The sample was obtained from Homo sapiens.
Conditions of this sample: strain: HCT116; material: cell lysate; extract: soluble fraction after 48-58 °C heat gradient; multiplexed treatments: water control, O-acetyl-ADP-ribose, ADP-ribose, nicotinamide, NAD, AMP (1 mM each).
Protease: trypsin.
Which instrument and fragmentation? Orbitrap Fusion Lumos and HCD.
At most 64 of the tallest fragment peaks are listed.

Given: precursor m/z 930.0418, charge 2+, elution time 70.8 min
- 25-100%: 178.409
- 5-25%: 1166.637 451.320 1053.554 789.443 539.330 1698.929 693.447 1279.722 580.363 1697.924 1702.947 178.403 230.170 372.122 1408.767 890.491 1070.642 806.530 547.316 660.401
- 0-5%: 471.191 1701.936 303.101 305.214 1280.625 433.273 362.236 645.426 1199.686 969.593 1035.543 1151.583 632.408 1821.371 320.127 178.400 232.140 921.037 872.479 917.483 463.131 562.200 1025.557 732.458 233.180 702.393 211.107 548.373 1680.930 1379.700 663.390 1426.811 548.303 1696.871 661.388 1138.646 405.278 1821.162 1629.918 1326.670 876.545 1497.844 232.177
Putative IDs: {"[+304.2071]-GANIETYLLEK[+304.2071]": "secure, 99%"}
Mods: a TMTpro tag on the N-terminus and a TMTpro tag on K11 | Elemental formula: C72[13C]14H141N15[15N]4O25 | Share of listed intensity explained: 39% | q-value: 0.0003
Marked peaks: 451.320 [y1+] | 580.363 [y2+] | 693.447 [y3+] | 806.530 [y4+] | 969.593 [y5+] | 1070.642 [y6+] | 1199.686 [y7+] | 1426.811 [y9+] | 1497.844 [y10+] | 362.236 [b1+] | 433.273 [b2+] | 547.316 [b3+] | 660.401 [b4+] | 789.443 [b5+] | 890.491 [b6+] | 1053.554 [b7+] | 1166.637 [b8+] | 1279.722 [b9+] | 1408.767 [b10+] | 872.479 [b6-H2O+] | 1035.543 [b7-H2O+] | 405.278 [a2+] | 632.408 [a4+] | 1025.557 [a7+] | 1138.646 [a8+] | 921.037 [prec-H2O++] | 305.214 [tag ion]